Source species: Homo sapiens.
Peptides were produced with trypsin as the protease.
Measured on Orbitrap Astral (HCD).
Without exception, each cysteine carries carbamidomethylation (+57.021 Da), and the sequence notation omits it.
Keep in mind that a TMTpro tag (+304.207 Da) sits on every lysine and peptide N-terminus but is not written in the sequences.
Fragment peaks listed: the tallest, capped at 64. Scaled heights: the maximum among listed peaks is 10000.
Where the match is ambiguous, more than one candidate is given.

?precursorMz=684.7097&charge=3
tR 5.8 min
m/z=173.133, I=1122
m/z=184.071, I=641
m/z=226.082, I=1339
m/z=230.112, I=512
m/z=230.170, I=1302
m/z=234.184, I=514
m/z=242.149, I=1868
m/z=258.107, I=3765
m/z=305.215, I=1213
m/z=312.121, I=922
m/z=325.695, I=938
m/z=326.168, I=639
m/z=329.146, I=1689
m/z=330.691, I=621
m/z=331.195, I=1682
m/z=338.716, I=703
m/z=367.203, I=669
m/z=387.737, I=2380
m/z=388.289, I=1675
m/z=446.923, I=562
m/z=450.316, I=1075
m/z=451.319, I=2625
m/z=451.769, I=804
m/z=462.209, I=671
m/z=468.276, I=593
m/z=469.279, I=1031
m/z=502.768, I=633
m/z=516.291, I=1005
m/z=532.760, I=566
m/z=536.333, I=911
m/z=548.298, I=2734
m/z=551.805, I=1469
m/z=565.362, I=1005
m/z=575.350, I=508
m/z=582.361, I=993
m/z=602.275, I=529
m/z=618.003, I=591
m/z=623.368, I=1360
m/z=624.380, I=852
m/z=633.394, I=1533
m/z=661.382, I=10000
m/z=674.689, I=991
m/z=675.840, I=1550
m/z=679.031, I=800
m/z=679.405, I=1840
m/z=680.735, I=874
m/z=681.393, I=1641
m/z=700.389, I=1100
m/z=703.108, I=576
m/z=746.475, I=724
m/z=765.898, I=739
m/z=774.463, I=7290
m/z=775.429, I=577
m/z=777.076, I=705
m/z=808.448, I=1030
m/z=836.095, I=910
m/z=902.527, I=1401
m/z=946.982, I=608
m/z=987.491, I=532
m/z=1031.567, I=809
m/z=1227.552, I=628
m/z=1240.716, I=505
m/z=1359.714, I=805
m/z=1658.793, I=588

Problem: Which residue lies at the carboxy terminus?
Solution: Lysine, written K.

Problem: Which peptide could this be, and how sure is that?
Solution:
1. DQLIQEAAAENNK (very strong)

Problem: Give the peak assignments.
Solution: 661.382 [b3] | 774.463 [b4] | 548.298 [b2] | 451.319 [y1] | 679.405 [y3] | 329.146 [int. QEA] | 633.394 [a3] | 902.527 [b5] | 305.215 [tag ion] | 808.448 [y4] | 565.362 [y2] | 1031.567 [b6] | 679.031 [parent-NH3+++] | 746.475 [a4] | 502.768 [y7-NH3++]